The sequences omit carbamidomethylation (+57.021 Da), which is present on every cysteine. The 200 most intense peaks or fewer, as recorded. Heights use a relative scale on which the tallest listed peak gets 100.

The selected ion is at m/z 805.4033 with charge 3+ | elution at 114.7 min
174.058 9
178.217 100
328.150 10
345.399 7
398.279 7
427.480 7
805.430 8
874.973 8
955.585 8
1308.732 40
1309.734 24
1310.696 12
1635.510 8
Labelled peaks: 1308.732 [y9] | 874.973 [y13^2+] | 174.058 [b1] | 328.150 [internal PTE] | 1309.734 [y9 13C]
Match: [Acetyl]-METFDPTELPELLK[GG]LYYR
Probability correct: 0.60
Measured neutral mass: 2413.188 Da

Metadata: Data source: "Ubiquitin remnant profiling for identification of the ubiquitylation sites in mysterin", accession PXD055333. organism=Homo sapiens. Experimental condition: strain: HEK293T; material: cells; genotype: mysterin RING finger mutant (H4014N) overexpression; extract: K-ε-GG ubiquitin remnant peptide enrichment. Digest: trypsin. Fragment spectra were generated by HCD and measured on Orbitrap Fusion Lumos.